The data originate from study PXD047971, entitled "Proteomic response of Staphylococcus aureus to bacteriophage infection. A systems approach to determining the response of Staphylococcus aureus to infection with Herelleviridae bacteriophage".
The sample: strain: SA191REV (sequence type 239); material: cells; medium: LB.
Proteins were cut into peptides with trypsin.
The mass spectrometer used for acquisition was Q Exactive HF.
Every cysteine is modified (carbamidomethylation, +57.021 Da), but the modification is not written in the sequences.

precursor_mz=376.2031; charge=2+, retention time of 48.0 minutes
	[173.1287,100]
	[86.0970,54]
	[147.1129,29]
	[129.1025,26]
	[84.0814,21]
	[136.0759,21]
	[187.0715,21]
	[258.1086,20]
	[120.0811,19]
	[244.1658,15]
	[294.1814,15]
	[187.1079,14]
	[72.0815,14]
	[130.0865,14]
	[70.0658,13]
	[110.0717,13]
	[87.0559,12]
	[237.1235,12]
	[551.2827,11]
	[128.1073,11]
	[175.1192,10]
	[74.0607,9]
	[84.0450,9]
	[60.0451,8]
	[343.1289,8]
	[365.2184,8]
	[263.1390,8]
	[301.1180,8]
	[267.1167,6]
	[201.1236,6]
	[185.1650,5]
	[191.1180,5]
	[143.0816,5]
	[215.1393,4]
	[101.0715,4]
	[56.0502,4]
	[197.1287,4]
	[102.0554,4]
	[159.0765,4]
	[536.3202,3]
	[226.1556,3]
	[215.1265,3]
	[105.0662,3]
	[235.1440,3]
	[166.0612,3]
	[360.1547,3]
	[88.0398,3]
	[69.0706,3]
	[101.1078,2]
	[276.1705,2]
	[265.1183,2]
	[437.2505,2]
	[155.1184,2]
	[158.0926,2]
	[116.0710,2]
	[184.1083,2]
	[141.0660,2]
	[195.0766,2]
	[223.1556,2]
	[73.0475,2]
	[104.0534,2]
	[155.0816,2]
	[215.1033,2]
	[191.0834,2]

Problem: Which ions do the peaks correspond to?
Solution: [(147.1129, "y1"), (294.1814, "y2"), (365.2184, "y3"), (551.2827, "y5"), (201.1236, "b2"), (129.1025, "y1-H2O"), (130.0865, "y1-NH3"), (276.1705, "y2-H2O"), (60.0451, "a1"), (173.1287, "a2"), (159.0765, "GE-CO internal"), (187.0715, "GE internal"), (258.1086, "GEA internal"), (84.0450, "imm(E-H2O)"), (84.0814, "imm(K-NH3)"), (86.0970, "imm(L/I)"), (101.1078, "imm(K)"), (102.0554, "imm(E)"), (120.0811, "imm(F)")]

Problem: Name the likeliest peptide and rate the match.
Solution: SIGEAFK (very likely)

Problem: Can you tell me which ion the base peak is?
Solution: It is a2 at m/z 173.1287: the first 2 residues (SI), charge 1+, minus CO.

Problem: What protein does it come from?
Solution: 3-oxoacyl-[acyl-carrier-protein] synthase 2 (fabF, Q5TKS0), residues 164 to 170 (other genes whose proteins hold it: 5).